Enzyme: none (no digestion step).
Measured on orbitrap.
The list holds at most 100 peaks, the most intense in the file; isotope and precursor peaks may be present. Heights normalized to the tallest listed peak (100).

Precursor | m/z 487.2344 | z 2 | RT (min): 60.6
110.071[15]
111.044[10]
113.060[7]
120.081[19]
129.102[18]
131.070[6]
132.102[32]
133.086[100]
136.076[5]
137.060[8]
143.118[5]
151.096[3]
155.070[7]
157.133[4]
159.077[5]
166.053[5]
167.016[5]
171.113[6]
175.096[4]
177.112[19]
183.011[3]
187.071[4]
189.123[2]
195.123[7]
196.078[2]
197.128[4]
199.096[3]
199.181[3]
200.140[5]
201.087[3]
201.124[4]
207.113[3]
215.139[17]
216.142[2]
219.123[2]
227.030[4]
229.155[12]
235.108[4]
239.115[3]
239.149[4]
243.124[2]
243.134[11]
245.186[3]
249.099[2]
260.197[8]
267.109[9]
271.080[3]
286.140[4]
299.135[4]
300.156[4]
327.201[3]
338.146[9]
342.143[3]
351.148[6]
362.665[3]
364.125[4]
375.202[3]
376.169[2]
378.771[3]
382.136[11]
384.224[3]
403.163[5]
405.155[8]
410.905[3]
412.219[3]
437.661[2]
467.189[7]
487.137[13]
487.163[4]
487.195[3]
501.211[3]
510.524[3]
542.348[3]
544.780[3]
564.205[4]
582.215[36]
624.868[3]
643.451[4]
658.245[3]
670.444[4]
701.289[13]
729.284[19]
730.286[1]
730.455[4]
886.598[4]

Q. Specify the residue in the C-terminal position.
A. L/I, leucine or isoleucine.

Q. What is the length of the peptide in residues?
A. A total of 8 residues.

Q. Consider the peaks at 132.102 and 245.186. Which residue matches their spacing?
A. The gap comes to 113.084. The residue that fits is leucine or isoleucine (L/I), residue mass 113.084.

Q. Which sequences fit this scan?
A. AEHEDFLL
Estimated probability: 0.99

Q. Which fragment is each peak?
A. b(5) (582.215); y(1) (132.102); immonium F (120.081); b(6) (729.284); immonium H (110.071); a(6) (701.289); int. HED (382.136); b(3) (338.146); b(4) (467.189); int. HED-H2O (364.125); b(5)-H2O (564.205); y(2) (245.186); b(2) (201.087); b(6) isotope (730.286)